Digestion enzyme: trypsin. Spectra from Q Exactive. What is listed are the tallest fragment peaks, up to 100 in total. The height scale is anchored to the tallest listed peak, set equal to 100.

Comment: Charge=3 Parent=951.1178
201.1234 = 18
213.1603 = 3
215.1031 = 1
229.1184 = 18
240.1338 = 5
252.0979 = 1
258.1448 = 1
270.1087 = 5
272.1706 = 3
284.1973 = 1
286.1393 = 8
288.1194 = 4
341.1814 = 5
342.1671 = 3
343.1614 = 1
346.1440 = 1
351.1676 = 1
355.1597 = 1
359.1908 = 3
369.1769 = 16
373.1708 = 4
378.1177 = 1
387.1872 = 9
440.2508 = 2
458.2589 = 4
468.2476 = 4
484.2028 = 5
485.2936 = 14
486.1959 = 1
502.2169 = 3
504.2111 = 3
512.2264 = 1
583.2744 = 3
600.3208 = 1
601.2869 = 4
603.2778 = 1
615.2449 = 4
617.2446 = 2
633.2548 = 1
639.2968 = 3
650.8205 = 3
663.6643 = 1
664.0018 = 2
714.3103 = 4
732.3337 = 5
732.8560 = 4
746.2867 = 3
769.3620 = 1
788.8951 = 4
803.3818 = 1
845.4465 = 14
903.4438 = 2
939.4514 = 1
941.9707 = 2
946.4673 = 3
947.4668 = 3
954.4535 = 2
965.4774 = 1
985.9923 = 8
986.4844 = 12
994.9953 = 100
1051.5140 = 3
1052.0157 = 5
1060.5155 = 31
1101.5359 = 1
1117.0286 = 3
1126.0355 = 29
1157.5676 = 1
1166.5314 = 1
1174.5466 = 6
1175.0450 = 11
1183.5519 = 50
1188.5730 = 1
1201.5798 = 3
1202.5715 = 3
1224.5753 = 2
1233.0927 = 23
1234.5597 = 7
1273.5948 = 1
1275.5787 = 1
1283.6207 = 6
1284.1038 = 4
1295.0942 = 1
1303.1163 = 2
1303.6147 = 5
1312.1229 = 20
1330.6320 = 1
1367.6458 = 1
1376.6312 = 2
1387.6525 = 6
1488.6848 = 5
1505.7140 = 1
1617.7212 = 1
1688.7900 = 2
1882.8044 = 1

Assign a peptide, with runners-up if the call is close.
VEGTVDMMPSDILYHTYLGEDGRPR - confident, 99%

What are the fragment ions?
y17 2+ 994.9953; y20 2+ 1183.5519; y18 2+ 1060.5155; y19 2+ 1126.0355; y21 2+ 1233.0927; y23 2+ 1312.1229; b2 229.1184; a2 201.1234; b4-H2O 369.1769; y14 2+ 845.4465; y4 485.2936; y17-NH3 2+ 986.4844; b21-H2O 2+ 1175.0450; b4 387.1872; b3 286.1393; y17-H2O 2+ 985.9923; y20-H2O 2+ 1174.5466; y22 2+ 1283.6207; b7 732.3337; y18-NH3 2+ 1052.0157; y23-NH3 2+ 1303.6147; internal EGT-H2O 270.1087; internal GTVD 373.1708; b6 601.2869; internal EGT 288.1194; b5-H2O 468.2476; y13 2+ 788.8951; b7-H2O 714.3103; a4 359.1908; y19-H2O 2+ 1117.0286; y11 2+ 650.8205; y2 272.1706; y18-H2O 2+ 1051.5140; b6-H2O 583.2744; y16 2+ 946.4673; b15 1688.7900; y21-NH3 2+ 1224.5753; y23-H2O 2+ 1303.1163; y24 2+ 1376.6312; internal VDM 346.1440; y5 600.3208; b12 1275.5787; internal DMM 378.1177; y24-H2O 2+ 1367.6458; a3 258.1448; internal VD 215.1031; y7-NH3 769.3620

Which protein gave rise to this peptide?
MoxR family ATPase (F7D13_08095, A0ABX6EGT6, Methylocystis rosea), residues 77 to 101.

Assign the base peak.
The peak at m/z 994.9953 belongs to y17 2+, i.e. the last 17 residues (PSDILYHTYLGEDGRPR), charge 2+.

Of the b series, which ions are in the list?
b2, b3, b4, b6, b7, b12 and b15.

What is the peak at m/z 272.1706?
The ion observed at m/z 272.1706 is y2. It represents the last 2 residues (PR), charge 1+.